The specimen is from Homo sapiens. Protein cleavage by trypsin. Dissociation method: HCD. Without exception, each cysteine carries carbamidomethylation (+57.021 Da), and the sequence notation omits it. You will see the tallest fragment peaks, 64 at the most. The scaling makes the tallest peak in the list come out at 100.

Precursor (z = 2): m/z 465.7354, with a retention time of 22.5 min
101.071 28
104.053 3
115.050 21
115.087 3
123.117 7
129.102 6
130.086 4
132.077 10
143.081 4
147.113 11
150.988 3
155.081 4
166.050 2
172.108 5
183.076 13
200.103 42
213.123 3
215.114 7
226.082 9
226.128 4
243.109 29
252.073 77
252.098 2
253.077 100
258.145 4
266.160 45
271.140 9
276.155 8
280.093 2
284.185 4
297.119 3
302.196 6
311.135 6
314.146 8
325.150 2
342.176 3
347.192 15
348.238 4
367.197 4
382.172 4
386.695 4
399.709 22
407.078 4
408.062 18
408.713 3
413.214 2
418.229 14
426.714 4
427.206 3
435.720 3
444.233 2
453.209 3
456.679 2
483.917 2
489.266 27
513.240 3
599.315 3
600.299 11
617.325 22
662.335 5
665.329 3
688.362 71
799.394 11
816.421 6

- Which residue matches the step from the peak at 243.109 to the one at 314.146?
  Delta = 71.037; match: alanine (A) (residue mass 71.037).

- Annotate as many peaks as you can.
  147.11 → y1
276.16 → y2
347.19 → y3
418.23 → y4
489.27 → y5
617.33 → y6
688.36 → y7
816.42 → y8
408.71 → y8²⁺
115.05 → b1
243.11 → b2
314.15 → b3
513.24 → b5
129.10 → y1-H2O
130.09 → y1-NH3
258.15 → y2-H2O
599.32 → y6-H2O
600.30 → y6-NH3
799.39 → y8-NH3
399.71 → y8-H2O²⁺
226.08 → b2-NH3
297.12 → b3-NH3
215.11 → a2
115.09 → int AA-CO
143.08 → int AA
172.11 → int QA-CO
200.10 → int QA
271.14 → int AQA
342.18 → int AQAA
101.07 → imm(Q)

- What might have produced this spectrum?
  [+43.0058]-AQAQAAAEK, probability 0.99